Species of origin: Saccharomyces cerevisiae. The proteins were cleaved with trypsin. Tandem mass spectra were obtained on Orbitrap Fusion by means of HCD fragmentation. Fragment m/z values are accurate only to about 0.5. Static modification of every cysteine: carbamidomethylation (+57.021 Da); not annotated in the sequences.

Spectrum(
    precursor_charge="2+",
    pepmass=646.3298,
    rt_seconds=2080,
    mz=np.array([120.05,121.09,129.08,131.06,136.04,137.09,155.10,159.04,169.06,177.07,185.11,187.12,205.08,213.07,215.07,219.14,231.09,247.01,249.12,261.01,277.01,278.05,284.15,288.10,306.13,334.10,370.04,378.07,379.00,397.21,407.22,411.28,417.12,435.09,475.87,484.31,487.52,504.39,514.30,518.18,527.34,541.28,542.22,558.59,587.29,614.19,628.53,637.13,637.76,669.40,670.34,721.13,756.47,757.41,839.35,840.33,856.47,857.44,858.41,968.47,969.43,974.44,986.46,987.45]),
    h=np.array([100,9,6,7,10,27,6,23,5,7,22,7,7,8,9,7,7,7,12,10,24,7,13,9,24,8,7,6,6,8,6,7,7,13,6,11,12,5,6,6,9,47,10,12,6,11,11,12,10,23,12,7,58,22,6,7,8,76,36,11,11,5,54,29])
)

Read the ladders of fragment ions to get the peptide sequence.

For the precursor at m/z 646.3298 in charge state 2+, the neutral mass is 1290.645 Da.

Here is the y series, read from the C-terminus and starting from water plus a proton (19.018):
y(n) 185.11: +166.09 = a stretch that the mass alone does not identify
y(n) 284.15: +99.04 = V
y(n) 397.21: +113.06 = L/I
y(n) 484.31: +87.10 = S
y(n) 541.28: +56.97 = G
y(n) 669.40: +128.12 = K/Q
y(n) 756.47: +87.07 = S
y(n) 857.44: +100.97 = T
y(n) 986.46: +129.02 = E
What remains between the final y ion and the whole peptide (MH+)? 305.19 = a stretch that the mass alone does not identify

Reading the b ions from the N-terminus, with a proton (1.007) as the start:
b2 159.04: +158.03 = possibly A + S, or G + T (order not shown)
b3 306.13: +147.09 = F
b4 435.09: +128.96 = E

The steps fix [gap 158.03]FETS(K/Q)GSLV[gap 166.09], where a mass stands for residues that they leave open. Leu and Ile weigh the same, so both are written L.

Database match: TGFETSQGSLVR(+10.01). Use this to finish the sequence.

Gap 158.03 -> TG (158.069)
Gap 166.09 -> R(+10.01) (166.109)
Whole peptide: calculated 1290.644 Da, measured 1290.645.

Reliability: 99%
Fragment assignments: Imm-F = 120.05, a(2) = 131.06, b(2) = 159.04, y(1) = 185.11, y(2) = 284.15, b(3)-H2O = 288.10, b(3) = 306.13, y(3) = 397.21, a(4) = 407.22, b(4)-H2O = 417.12, b(4) = 435.09, y(4) = 484.31, b(5)-H2O = 518.18, y(5) = 541.28, y(5) iso1 = 542.22, prec-H2O 2+ = 637.13, y(6) = 669.40, y(6) iso1 = 670.34, y(7) = 756.47, y(7) iso1 = 757.41, y(8)-H2O = 839.35, y(8)-NH3 = 840.33, y(8) = 857.44, y(8) iso1 = 858.41, y(9)-H2O = 968.47, y(9)-NH3 = 969.43, y(9) = 986.46, y(9) iso1 = 987.45